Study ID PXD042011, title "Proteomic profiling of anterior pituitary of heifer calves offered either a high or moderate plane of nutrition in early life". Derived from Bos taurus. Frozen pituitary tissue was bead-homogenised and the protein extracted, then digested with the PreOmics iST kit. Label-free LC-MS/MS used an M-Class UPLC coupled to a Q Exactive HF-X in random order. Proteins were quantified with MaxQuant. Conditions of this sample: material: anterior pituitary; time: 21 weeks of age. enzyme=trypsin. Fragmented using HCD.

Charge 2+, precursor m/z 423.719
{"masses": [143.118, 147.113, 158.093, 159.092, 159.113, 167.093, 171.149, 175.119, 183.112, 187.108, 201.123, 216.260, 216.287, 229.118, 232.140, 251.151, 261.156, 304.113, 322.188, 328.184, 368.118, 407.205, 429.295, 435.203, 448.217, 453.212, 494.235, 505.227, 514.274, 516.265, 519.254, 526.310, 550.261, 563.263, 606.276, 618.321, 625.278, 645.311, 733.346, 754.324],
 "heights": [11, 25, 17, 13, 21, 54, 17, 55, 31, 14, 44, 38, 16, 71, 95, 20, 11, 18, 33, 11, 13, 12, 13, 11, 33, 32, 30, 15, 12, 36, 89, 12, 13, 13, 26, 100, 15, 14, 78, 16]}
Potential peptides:
1) IDVATDGR - very strong
PTMs: none | Monoisotopic mass: 845.4243 Da | Matched intensity: 49% | From protein: CCA tRNA nucleotidyltransferase 1, mitochondrial (TRNT1, A0A3Q1MPE4) | Position in protein: 144-151 | Organism: Bos taurus | Precursor neutral mass: 845.423 Da | Residues whose order the peaks leave open: T5-D6
Annotated peaks: 158.093 -> y1-NH3 | 175.119 -> y1 | 201.123 -> a2 | 229.118 -> b2 | 232.140 -> y2 | 328.184 -> b3 | 448.217 -> y4 | 519.254 -> y5 | 618.321 -> y6 | 733.346 -> y7